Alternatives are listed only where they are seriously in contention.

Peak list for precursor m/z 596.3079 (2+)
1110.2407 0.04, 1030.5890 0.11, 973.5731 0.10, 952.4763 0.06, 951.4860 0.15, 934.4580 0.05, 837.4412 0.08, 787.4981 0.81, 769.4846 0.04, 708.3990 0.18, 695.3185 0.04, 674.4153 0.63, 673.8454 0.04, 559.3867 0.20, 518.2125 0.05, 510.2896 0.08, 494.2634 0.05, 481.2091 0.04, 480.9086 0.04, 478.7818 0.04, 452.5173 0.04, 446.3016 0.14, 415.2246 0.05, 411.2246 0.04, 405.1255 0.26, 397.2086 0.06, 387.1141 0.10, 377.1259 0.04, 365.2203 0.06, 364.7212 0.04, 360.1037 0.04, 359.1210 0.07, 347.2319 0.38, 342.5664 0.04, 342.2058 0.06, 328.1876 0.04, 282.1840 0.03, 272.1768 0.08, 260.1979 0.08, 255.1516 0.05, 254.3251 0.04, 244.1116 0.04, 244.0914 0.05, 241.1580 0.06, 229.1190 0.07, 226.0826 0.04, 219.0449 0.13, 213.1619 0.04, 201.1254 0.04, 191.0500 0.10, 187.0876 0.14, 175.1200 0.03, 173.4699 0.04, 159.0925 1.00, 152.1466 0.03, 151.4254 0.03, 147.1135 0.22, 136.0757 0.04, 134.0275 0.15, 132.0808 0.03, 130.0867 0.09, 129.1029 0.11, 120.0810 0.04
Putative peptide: C(cm)GWLDLVSLK, very strong
Modified residues: carboxymethylation on C1; Formula: C54H86N12O16S; Monoisotopic mass: 1190.6005 Da; Error: +0.6 ppm; Share of listed intensity explained: 72%; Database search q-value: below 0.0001; Species: Mus musculus; Precursor neutral mass: 1190.601 Da
Peak assignments:
y1 147.1135
y2 260.1979
y3 347.2319
y4 446.3016
y5 559.3867
y6 674.4153
y7 787.4981
y8 973.5731
y9 1030.5890
b2 219.0449
b3 405.1255
b4 518.2125
y1-H2O 129.1029
y1-NH3 130.0867
y7-H2O 769.4846
y8-NH3^2+ 478.7818
b3-H2O 387.1141
a1 134.0275
a2 191.0500
a3 377.1259
int SL 201.1254
int LV 213.1619
int LD 229.1190
int GW 244.1116
int DLV 328.1876
int LDL 342.2058
int DLVS 415.2246
Imm-W 159.0925

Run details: Sample from Mus musculus. Sample conditions: material: CD4+ T cells. Digest: trypsin. Mass spectrometer used: Orbitrap Fusion.